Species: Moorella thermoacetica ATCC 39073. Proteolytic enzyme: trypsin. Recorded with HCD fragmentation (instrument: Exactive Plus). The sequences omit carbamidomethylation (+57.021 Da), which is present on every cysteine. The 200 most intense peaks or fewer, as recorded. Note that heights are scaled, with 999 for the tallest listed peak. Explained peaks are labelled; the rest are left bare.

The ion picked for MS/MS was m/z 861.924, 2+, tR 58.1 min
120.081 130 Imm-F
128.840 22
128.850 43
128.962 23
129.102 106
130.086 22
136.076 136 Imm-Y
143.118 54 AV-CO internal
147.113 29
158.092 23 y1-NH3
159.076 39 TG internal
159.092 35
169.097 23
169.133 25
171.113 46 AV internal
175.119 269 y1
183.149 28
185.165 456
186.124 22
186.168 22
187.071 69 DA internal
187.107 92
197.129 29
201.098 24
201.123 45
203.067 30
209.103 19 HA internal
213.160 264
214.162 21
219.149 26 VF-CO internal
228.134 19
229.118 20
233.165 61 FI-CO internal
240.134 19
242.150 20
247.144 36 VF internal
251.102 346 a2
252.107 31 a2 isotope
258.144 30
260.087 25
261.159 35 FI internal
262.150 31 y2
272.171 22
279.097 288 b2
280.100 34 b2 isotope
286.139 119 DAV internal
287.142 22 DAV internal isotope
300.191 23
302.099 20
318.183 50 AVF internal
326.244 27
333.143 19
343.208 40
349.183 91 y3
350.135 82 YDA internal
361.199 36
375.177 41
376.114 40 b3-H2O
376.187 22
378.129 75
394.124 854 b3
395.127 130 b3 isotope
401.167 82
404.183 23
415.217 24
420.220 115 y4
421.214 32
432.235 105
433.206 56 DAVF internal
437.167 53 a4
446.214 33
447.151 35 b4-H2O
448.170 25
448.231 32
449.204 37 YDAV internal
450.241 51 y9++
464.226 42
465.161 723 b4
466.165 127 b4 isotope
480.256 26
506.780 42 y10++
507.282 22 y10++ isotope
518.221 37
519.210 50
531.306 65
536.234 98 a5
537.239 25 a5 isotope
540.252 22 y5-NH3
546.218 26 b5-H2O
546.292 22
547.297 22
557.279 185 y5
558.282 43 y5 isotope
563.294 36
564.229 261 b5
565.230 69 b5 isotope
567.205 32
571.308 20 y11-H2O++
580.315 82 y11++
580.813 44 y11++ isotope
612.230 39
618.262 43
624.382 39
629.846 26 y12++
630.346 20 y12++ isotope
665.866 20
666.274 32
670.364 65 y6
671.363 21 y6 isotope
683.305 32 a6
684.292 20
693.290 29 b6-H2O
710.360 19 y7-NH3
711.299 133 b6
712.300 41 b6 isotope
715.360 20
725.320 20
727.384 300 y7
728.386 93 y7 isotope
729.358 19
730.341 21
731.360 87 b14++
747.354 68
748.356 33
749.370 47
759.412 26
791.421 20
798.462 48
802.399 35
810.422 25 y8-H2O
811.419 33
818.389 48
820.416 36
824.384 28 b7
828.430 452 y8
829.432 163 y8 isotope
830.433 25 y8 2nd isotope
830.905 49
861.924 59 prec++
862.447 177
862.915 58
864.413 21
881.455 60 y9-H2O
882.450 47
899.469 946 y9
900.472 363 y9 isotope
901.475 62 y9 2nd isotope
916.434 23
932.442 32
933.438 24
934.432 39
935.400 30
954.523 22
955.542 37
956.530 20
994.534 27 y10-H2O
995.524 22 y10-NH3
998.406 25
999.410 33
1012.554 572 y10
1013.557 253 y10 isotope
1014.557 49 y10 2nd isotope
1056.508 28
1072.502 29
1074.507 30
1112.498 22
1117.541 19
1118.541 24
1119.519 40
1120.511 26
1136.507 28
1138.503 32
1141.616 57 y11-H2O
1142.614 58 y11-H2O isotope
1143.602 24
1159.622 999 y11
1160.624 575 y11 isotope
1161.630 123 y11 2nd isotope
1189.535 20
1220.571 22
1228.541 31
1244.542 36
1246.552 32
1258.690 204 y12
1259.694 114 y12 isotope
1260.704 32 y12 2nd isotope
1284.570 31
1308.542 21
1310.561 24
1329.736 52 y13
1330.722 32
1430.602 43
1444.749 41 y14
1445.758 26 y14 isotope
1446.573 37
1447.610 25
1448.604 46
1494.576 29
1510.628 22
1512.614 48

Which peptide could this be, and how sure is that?
1. DYDAVFIATGLHASSR | firm